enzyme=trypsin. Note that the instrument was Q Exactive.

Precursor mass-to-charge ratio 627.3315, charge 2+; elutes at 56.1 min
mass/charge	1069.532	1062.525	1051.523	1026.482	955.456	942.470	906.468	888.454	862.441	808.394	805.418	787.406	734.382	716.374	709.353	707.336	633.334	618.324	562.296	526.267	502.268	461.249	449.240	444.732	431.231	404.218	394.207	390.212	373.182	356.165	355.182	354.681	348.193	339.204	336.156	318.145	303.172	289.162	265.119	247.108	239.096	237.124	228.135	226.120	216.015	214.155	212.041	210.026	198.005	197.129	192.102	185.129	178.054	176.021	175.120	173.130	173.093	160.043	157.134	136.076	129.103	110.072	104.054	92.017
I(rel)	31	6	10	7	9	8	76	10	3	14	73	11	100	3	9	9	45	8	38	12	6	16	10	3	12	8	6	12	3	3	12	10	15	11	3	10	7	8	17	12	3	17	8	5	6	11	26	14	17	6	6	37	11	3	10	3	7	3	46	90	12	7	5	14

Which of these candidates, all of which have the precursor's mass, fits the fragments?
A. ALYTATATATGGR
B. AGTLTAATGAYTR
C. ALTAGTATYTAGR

Choose A, ALYTATATATGGR.

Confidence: 90%
Explained peaks: 734.382 y8, 136.076 imm Y, 906.468 y10, 805.418 y9, 157.134 a2, 633.334 y7, 562.296 y6, 185.129 b2, 1069.532 y11, 265.119 internal YT, 237.124 internal YT-CO, 461.249 y5, 348.193 b3, 526.267 y11-H2O++, 247.108 internal YT-H2O, 390.212 y4, 431.231 b4-H2O, 787.406 y9-H2O, 175.120 y1, 888.454 y10-H2O, 318.145 internal YTA-H2O, 449.240 b4, 1051.523 y11-H2O, 618.324 p-H2O++, 289.162 y3, 173.093 internal TA, 394.207 y9-H2O++, 502.268 b5-H2O, 336.156 internal YTA, 716.374 y8-H2O, 444.732 y10-H2O++, 373.182 y4-NH3